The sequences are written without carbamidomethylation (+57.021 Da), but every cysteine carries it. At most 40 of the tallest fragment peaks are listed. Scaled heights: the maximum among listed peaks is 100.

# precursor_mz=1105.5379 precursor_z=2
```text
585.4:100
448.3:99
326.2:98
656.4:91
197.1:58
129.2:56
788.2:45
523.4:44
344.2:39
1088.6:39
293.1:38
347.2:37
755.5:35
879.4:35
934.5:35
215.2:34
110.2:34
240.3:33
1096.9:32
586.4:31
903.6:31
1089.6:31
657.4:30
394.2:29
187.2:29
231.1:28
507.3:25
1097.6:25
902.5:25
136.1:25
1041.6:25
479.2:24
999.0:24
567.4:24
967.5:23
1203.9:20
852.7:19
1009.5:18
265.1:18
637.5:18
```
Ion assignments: y3 347.2 | y4 448.3 | y5 585.4 | y6 656.4 | y7 755.5 | y8 902.5 | y10 1088.6 | y14 2+ 788.2 | y15 2+ 852.7 | b2 215.2 | b3 344.2 | b4 507.3 | b7 879.4 | y1-H2O 129.2 | y5-H2O 567.4 | b2-H2O 197.1 | b3-H2O 326.2 | a2 187.2 | a4 479.2 | p-H2O 2+ 1096.9 | imm. H 110.2 | imm. Y 136.1 | y5 13C 586.4 | y6 13C 657.4 | y10 13C 1089.6
Interpretation: ITEYEKDENGEFVAHTSLK 99%
PTMs: none | Chemical formula: C97H148N24O35 | Cleavages seen: 12 of 18 | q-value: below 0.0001 | Measured neutral mass: 2209.061 Da | Stretches of unproven order: I1-T2, K6-D7, E8-N9, G10-E11, S17-K19

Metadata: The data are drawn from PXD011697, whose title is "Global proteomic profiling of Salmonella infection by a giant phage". Material from Salmonella phage SPN3US was analysed. Recorded for this sample: material: cells; medium: M9CA medium with glucose. Protease used: trypsin. What were the spectra measured on? Orbitrap Fusion Lumos. MS2 resolution: low (0.5 m/z tolerance).